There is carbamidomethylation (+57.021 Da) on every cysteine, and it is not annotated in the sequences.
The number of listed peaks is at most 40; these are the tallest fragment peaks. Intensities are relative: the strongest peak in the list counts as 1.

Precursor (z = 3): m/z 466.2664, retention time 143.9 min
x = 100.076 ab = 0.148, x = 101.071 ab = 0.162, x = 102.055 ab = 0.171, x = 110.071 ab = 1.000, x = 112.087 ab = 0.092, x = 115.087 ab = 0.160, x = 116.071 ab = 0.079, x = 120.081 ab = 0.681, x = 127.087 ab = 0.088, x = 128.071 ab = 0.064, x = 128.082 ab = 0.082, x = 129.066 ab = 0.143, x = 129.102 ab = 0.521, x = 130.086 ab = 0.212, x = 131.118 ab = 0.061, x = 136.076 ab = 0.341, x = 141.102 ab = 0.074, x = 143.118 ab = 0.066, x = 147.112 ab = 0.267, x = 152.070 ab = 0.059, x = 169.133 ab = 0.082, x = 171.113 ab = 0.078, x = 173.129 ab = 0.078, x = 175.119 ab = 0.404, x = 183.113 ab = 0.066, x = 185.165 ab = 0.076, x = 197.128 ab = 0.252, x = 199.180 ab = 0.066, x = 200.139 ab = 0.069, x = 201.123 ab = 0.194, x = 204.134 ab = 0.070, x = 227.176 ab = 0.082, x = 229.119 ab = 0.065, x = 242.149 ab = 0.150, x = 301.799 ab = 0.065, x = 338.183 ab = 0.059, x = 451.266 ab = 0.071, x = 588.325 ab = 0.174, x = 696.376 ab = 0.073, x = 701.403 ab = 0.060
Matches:
* HGILQFLHIYR - 99%
Formula: C67H101N19O14; Monoisotopic mass: 1395.7775 Da; Precursor mass error: -0.1 ppm; Explained intensity: 53%; Bonds covered: 5 of 10; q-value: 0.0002; Species: Taeniopygia guttata; Neutral mass: 1395.777 Da; Residues whose order the peaks leave open: H1-F6
Peak identities:
110.071	imm(H)
120.081	imm(F)
175.119	y1
136.076	imm(Y)
588.325	y4
101.071	imm(Q)
242.149	internal LQ
112.087	imm(R-17)
227.176	internal IL
171.113	internal GI
696.376	b6
451.266	y3
199.180	internal IL-28
143.118	internal GI-28
701.403	y5
338.183	y2

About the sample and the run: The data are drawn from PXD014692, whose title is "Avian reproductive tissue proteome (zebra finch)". Source species: Taeniopygia guttata. Cleavage enzyme: trypsin. Recorded with HCD fragmentation (instrument: Q Exactive).